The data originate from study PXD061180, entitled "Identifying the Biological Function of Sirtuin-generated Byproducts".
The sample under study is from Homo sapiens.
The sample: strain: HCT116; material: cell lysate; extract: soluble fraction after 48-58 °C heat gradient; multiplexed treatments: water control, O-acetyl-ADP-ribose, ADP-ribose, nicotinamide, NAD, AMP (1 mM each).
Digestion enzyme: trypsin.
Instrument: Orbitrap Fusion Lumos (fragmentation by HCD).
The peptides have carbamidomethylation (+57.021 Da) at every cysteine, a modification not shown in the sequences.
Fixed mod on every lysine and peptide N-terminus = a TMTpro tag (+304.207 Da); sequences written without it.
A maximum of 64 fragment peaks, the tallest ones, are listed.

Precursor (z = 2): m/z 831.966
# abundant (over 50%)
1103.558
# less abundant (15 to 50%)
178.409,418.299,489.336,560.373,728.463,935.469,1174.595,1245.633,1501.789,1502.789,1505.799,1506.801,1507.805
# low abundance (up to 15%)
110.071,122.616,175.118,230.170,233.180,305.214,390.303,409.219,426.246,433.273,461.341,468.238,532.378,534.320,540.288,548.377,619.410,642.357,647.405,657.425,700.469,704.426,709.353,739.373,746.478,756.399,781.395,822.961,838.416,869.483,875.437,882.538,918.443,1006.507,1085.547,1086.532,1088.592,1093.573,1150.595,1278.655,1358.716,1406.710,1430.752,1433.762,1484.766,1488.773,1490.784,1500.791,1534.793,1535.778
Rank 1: LAAPAPGPGSGGPGPR, probability 99%
Modifications: only the fixed ones; Chemical formula: C67[13C]7H120N20[15N]2O21; Share of listed intensity explained: 54%; Bond coverage: 10 of 15; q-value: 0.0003; Source protein: Protein phosphatase 1 regulatory subunit 14B (PPP1R14B, Q96C90); Location: 12-27; Protein's organism: Homo sapiens; Specificity: one end was not made by the enzyme
Marked peaks:
- 1103.56: y13
- 560.37: b3
- 1245.63: y15
- 489.34: b2
- 935.47: y11
- 418.30: b1
- 1174.60: y14
- 728.46: b5
- 390.30: a1
- 918.44: y11-17
- 305.21: cleaved tag
- 532.38: a3
- 781.40: y9
- 175.12: y1
- 1086.53: y13-17
- 1006.51: y12
- 468.24: y11^2
- 822.96: prec-18^2
- 838.42: y10
- 409.22: y4-17
- 426.25: y4
- 882.54: b7
- 657.43: b4
- 461.34: a2
- 700.47: a5
- 540.29: y6
- 1085.55: y13-18